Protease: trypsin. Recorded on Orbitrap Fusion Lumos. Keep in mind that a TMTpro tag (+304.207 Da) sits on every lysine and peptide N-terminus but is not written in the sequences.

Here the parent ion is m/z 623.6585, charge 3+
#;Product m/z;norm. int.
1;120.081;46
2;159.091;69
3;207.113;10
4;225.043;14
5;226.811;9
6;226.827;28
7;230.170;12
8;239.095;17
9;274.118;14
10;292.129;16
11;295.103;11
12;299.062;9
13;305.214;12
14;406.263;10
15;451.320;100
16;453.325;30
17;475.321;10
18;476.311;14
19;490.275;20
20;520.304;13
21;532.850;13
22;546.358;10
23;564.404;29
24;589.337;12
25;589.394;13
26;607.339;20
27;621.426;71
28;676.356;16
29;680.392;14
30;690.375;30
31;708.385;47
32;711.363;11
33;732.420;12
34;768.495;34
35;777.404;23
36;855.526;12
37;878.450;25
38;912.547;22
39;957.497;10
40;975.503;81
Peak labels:
490.275	y4
676.356	y5 +W
777.404	y6 +T
878.450	y7 +T
975.503	y8 +P
406.263	b1 +T
520.304	b2 +N
607.339	b3 +S
708.385	b4 +T
957.497	y8-H2O
690.375	b4-H2O
680.392	a4
120.081	Imm-F
159.091	Imm-W
305.214	intact tag
Top hit: TNSTWPTTWFAPR (confidence 0.99)
Chemical formula: C81[13C]7H126N20[15N]2O23
Calculated monoisotopic mass: 1867.9542 Da
Precursor error: -0.3 ppm
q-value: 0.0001
Neutral mass: 1867.954 Da